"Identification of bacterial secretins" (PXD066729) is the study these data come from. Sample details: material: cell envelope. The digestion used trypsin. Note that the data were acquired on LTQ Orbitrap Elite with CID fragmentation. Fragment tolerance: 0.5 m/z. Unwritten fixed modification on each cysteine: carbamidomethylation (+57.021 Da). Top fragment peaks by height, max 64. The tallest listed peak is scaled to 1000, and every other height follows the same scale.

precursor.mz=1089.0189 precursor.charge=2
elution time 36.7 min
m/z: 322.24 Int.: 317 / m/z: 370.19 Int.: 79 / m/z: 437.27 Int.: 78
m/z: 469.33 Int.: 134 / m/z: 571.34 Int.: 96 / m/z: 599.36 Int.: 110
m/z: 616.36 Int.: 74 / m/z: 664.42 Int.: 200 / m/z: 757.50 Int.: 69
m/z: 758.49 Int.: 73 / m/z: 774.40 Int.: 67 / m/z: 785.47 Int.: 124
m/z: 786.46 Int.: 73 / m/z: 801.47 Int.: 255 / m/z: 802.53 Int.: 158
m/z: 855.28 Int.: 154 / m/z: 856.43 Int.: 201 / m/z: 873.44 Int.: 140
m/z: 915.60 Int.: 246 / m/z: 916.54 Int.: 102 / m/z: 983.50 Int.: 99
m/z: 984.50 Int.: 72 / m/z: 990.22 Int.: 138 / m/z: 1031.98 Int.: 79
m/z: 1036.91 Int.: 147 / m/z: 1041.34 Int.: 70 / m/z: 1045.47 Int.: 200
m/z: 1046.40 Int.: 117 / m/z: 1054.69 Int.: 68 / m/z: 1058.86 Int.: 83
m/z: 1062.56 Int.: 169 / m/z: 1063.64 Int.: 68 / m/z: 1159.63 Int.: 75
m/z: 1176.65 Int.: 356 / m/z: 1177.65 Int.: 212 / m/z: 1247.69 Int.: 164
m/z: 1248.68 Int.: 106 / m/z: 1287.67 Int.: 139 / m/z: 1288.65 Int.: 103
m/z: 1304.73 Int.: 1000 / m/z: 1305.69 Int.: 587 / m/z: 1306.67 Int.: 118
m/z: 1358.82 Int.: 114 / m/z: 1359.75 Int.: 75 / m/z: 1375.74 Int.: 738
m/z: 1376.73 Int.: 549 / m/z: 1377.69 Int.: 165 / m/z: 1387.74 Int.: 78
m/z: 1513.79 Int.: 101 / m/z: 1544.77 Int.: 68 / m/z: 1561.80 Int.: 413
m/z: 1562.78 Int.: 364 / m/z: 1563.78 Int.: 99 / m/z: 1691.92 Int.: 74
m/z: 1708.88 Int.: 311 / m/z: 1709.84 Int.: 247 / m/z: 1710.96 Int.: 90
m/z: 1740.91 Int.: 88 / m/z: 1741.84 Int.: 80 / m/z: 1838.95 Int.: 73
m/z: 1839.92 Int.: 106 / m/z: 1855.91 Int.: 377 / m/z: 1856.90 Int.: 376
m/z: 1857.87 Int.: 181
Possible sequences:
  PTGNVFWAGANFNHNIDFR (very strong, 99%)
Chemical formula: C100H137N29O27
Calculated mass: 2176.0239 Da
Precursor error: -0.3 ppm
Intensity explained: 80%
Backbone bonds with an ion: 14 of 18
From protein: Alginate export domain-containing protein (MXAN_0219, Q1DFS2)
Precursor neutral mass: 2176.023 Da
Stretches of unproven order: P1-T2, G3-N4, N15-I16, F18-R19
Peaks accounted for: y2 322.24, b4 370.19, y3 437.27, b5 469.33, b6-NH3 599.36, b6 616.36, y5 664.42, b14²⁺ 757.50, a7 774.40, b7-NH3 785.47, b7-NH3+i 786.46, y6 801.47, y14²⁺ 855.28, b8-NH3 856.43, b8 873.44, y7 915.60, y7+i 916.54, b10-H2O 983.50, y17²⁺ 990.22, y8-NH3 1045.47, y8-NH3+i 1046.40, y8 1062.56, y8+i 1063.64, y9-NH3 1159.63, y9 1176.65, y9+i 1177.65, y10 1247.69, y10+i 1248.68, y11-NH3 1287.67, y11-NH3+i 1288.65, y11 1304.73, y11+i 1305.69, b13-H2O or y12-NH3 1358.82, y12 1375.74, b14 1513.79, y13-NH3 1544.77, y13 1561.80, y13+i 1562.78, y14-NH3 1691.92, y14 1708.88, y14+i 1709.84, b16 1740.91, b16+i 1741.84, b17-NH3 1838.95, b17 1855.91, b17+i 1856.90